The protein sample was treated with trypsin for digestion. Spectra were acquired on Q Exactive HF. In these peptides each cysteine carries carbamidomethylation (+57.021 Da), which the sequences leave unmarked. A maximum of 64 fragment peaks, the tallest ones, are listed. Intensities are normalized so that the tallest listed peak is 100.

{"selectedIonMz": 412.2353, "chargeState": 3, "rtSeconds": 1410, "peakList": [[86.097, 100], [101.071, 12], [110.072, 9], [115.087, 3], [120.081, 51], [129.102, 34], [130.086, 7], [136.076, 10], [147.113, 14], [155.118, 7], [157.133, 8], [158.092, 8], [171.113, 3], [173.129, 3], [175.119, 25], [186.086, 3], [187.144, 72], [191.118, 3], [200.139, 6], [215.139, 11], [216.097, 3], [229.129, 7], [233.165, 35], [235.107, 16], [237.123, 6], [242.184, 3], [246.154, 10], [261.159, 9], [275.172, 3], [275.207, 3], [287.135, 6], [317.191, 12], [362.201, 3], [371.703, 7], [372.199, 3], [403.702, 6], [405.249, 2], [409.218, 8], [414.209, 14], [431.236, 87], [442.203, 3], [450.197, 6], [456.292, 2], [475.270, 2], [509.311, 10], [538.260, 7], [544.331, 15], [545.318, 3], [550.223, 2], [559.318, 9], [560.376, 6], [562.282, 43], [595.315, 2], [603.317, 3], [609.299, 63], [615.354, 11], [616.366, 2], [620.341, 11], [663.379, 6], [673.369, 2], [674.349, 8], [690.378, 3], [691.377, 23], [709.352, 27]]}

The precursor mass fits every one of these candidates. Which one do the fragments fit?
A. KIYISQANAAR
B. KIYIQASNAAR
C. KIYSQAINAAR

KIYSQAINAAR, choice C.

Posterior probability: 0.99
Labelled peaks: 86.097: L/I immonium | 101.071: Q immonium | 136.076: Y immonium | 158.092: y1-NH3 | 175.119: y1 | 229.129: y2-NH3 | 242.184: b2 | 246.154: y2 | 287.135: internal SQA | 317.191: y3 | 405.249: b3 | 414.209: y4-NH3 | 431.236: y4 | 450.197: internal YSQA | 603.317: b5-NH3 | 615.354: y6 | 620.341: b5 | 663.379: a6 | 673.369: b6-H2O | 674.349: b6-NH3 | 691.377: b6
Probable co-eluting peptide: LFEASGAK, 2+, precursor 411.72. Ions: 147.113: y1 | 261.159: b2 | 275.172: y3 | 362.201: y4 | 562.282: y6 | 709.352: y7